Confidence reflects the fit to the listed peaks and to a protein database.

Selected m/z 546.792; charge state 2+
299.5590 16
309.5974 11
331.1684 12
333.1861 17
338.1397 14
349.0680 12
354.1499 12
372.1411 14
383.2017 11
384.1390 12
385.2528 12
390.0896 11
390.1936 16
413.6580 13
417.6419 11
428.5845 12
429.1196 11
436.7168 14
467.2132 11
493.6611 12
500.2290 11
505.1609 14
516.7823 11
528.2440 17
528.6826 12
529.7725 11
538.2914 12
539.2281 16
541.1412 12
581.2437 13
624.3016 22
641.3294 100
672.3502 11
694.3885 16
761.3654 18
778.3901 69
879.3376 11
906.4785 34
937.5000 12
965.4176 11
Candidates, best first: {"SVKHLESHR": "very strong, 99%"}
Modified residues: none
Calculated monoisotopic mass: 1091.5836 Da
Intensity explained: 42%
Precursor neutral mass: 1091.569 Da
Cleavage: one end was not made by the enzyme
Identified fragments:
ion	m/z
y4	528.2440
y5 +L	641.3294
y6 +H	778.3901
y7 +K	906.4785
b6	694.3885
y5-NH3	624.3016
y6-NH3	761.3654
precursor-NH3^2	538.2914

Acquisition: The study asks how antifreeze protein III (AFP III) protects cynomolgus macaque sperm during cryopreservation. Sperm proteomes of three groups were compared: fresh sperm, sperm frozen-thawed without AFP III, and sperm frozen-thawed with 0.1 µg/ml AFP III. Digest: trypsin. Acquisition was done on timsTOF Pro.